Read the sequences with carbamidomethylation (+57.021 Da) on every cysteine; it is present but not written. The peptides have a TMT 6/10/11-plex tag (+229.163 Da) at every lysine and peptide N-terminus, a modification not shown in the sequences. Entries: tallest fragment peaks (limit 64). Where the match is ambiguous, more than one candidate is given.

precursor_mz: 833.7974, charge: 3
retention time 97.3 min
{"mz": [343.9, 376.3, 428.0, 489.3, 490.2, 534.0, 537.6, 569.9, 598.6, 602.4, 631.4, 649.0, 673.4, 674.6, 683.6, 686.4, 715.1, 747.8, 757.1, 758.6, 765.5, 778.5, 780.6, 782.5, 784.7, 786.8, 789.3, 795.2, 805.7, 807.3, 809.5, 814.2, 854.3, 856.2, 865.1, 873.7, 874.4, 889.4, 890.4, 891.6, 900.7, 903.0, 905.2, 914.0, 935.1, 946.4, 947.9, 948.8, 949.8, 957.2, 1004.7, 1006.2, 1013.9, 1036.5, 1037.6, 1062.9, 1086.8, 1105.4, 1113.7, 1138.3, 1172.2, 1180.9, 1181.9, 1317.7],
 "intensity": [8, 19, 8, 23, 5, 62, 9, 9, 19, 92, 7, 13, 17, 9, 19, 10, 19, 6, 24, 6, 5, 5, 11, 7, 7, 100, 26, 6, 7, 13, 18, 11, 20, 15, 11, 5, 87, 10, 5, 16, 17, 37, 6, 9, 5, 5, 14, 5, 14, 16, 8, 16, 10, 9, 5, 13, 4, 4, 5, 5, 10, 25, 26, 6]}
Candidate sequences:
- VKPAPDETS(+79.97)FSEALLK (confidence 90%)
- VKPAPDET(+79.97)SFSEALLK (confidence 5%)
Too few site-determining ions to place the modification firmly.
PTMs: phosphorylation on S9 | Chemical formula: C102[13C]12H187N21[15N]3O35P | Error: +2.5 ppm | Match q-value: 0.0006 | From protein: Interleukin enhancer-binding factor 2 (ILF2, Q12905) | Position in protein: 44-59 | Organism: Homo sapiens | Neutral mass: 2498.370 Da | Residues the ladder does not order: V1-K2, P3-A4, P5-D6, S11-E12
Peak labels (top candidate): [(343.9, "b2^2"), (376.3, "y1"), (428.0, "b4^2"), (489.3, "y2"), (490.2, "y2 iso1"), (534.0, "b6^2"), (598.6, "b7^2"), (602.4, "y3"), (649.0, "b8^2"), (673.4, "y4"), (674.6, "y4 iso1"), (683.6, "b9-98^2"), (686.4, "b2"), (757.1, "b10-98^2"), (765.5, "b3-18"), (805.7, "b10^2"), (865.1, "b12-98^2"), (889.4, "y6"), (890.4, "y6 iso1"), (900.7, "b13-98^2"), (914.0, "b12^2"), (949.8, "b13^2"), (957.2, "b14-98^2"), (1006.2, "b14^2"), (1013.9, "b15-98^2"), (1036.5, "y7"), (1037.6, "y7 iso1"), (1062.9, "b15^2")]

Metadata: The sample under study is from Homo sapiens. The sample: strain: HEK293T; material: cells; extract: phosphopeptide enrichment (Fe-NTA); fraction: 1. enzyme=trypsin. Acquired on Orbitrap Fusion Lumos with CID. Fragment m/z values are accurate only to about 0.5.